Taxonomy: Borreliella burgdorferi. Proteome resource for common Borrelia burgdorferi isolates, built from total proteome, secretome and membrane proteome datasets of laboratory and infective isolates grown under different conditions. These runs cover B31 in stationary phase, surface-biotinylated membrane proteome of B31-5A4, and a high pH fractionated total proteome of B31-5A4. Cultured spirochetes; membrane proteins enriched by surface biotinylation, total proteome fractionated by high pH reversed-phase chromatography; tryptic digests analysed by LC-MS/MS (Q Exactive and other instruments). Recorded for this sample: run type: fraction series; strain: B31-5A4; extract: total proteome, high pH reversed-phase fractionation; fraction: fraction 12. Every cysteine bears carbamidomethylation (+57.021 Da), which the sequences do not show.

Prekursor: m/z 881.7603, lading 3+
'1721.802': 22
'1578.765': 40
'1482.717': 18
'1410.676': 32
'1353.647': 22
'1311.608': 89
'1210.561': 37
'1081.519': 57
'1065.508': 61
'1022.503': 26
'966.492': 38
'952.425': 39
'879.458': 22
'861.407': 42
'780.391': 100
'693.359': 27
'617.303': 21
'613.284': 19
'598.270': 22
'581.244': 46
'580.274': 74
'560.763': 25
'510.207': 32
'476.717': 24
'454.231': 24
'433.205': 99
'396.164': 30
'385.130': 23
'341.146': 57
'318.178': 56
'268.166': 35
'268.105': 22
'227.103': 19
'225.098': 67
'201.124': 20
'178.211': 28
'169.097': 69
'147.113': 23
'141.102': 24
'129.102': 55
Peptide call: (ac)-SHQN(deam)AKQDLPAVTEDSVSLFN(deam)GNK [low] / (ac)-SHQ(deam)NAKQDLPAVTEDSVSLFN(deam)GNK [low]
Same sequence; the site is what is uncertain.
Precursor neutral mass: 2642.259 Da
Annotated peaks, taking the likeliest candidate:
mz,ion
129.10,y1-H2O
141.10,internal-PA-CO
147.11,y1
169.10,internal-PA
201.12,internal-VT
268.17,internal-PAV
318.18,y3
433.21,y4
454.23,internal-QDLP
580.27,y5
613.28,internal-PAVTED
617.30,b11^2
693.36,y6
780.39,y7
879.46,y8
966.49,y9
1065.51,b9
1081.52,y10
1210.56,y11
1311.61,y12
1410.68,y13
1578.77,y15